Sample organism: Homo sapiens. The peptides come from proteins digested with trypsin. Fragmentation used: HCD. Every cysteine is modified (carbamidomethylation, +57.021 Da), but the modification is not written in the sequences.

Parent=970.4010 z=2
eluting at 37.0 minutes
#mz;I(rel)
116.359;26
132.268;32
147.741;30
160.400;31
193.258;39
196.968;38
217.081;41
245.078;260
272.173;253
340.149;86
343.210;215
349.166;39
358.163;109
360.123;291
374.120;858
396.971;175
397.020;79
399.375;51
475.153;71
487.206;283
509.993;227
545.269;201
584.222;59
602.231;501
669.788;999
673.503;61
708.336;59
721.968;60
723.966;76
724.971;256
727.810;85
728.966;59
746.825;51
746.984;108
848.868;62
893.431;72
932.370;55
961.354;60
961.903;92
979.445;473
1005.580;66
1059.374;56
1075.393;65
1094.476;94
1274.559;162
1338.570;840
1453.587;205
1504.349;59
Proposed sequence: DEELDPM(+15.99)DPSSYSDAPR - 99%
Modified residues: oxidation on M7
Formula: C79H118N20O35S
Calculated mass: 1938.7789 Da
Precursor mass error: +4.4 ppm
Matched intensity: 73%
Cleavages seen: 10 of 16
Protein match: Polyglutamine-binding protein 1 (PQBP1, O60828)
Taxon: Homo sapiens
Observed mass: 1938.787 Da
Peak identities:
| m/z | ion |
|---|---|
| 217.081 | a2 |
| 245.078 | b2 |
| 272.173 | y2 |
| 340.149 | int(ELD-H2O) |
| 343.210 | y3 |
| 358.163 | int(ELD) |
| 360.123 | int(DPM(+15.99)) |
| 374.120 | b3 |
| 475.153 | int(DPM(+15.99)D) |
| 487.206 | b4 |
| 545.269 | y5 |
| 584.222 | b5-H2O |
| 602.231 | b5 |
| 669.788 | y12++ |
| 708.336 | y6 |
| 961.354 | b8 |
| 979.445 | y9 |
| 1094.476 | y10 |
| 1338.570 | y12 |
| 1453.587 | y13 |